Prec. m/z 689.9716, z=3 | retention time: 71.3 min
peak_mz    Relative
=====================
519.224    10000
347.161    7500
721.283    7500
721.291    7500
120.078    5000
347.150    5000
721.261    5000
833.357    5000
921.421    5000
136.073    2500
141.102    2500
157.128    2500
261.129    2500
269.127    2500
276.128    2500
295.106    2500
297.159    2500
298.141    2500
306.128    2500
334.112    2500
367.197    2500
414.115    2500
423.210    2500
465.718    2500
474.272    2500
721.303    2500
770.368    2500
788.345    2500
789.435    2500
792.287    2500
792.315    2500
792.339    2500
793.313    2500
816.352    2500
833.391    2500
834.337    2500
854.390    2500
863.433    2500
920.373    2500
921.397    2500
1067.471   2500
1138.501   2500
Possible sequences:
1) IM(+15.99)WADEAPAFGAASDGDGDR 90%
Chemical formula: C87H126N24O33S
Calculated mass: 2066.8640 Da
Bond coverage: 8 of 19
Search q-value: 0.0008
From protein: phosphoglucomutase (alpha-D-glucose-1,6-bisphosphate-dependent) (CHLRE_06g278210v5, A8J8Z1)
Measured neutral mass: 2066.893 Da
Annotated peaks:
| m/z | ion |
|---|---|
| 120.078 | F immonium |
| 261.129 | b2+ |
| 298.141 | internal-EAP |
| 347.161 | y3+ |
| 519.224 | y5+ |
| 721.283 | y7+ |
| 792.315 | y8+ |
| 793.313 | y8+ isotope |
| 833.357 | b7+ |
| 920.373 | y10+ |
| 1138.501 | y12+ |

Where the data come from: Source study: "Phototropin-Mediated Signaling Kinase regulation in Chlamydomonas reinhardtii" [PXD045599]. Sample organism: Chlamydomonas reinhardtii. The peptides result from digestion with trypsin. MS instrument: TripleTOF 5600.